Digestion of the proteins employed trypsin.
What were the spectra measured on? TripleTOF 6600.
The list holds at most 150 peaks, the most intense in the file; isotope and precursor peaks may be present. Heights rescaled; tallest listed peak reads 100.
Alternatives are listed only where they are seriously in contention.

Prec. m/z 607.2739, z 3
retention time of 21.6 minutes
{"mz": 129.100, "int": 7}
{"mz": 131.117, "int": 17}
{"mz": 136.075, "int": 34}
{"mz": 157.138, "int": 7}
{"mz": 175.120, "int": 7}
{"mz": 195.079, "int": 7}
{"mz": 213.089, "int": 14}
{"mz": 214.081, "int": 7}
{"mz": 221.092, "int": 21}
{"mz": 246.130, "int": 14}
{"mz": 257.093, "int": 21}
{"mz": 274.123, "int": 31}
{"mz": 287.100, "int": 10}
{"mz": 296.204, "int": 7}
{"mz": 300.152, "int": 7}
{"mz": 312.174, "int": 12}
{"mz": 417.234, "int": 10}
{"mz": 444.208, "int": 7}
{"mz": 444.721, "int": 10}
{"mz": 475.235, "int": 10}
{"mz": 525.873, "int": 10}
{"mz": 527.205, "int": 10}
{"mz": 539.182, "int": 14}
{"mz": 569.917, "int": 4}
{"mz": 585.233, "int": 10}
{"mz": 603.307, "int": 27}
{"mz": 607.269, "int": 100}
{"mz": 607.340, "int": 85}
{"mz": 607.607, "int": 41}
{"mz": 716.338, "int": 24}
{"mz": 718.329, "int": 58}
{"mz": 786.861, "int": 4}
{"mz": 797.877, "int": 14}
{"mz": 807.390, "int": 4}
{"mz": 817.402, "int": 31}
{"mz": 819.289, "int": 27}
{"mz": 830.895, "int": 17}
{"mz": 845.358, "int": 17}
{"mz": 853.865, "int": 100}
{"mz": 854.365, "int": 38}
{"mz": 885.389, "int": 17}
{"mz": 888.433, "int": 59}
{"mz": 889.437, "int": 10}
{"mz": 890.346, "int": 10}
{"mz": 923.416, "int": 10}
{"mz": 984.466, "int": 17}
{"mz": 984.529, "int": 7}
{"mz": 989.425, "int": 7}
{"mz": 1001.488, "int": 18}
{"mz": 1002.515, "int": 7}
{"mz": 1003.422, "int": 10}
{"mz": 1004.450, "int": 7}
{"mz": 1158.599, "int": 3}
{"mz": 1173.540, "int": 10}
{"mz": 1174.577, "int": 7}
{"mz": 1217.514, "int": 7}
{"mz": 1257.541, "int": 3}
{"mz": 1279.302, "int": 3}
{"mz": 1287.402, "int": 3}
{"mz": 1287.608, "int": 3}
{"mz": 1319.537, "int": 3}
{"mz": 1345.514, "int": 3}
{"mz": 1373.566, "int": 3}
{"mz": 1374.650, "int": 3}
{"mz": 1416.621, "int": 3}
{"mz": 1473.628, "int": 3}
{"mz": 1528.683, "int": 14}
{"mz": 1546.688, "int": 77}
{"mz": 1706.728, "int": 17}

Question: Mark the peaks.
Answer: imm(Y) (136.075); y1 (175.120); a2 (246.130); b2 (274.123); NGD internal (287.100); y2 (312.174); y7²⁺ (444.721); y3 (475.235); y4 (603.307); y13²⁺ (716.338); y5 (718.329); y6 (817.402); b8 (819.289); y15-NH3²⁺ (845.358); y15²⁺ (853.865); y15²⁺+i (854.365); y7 (888.433); y7+i (889.437); b10 (1003.422); b12 (1217.514); y11 (1287.608); y12 (1374.650); y14-H2O (1528.683); y14 (1546.688); y15 (1706.728)

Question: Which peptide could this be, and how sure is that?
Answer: IC[Carbamidomethyl]DGSNGDIAVDQYHR 99%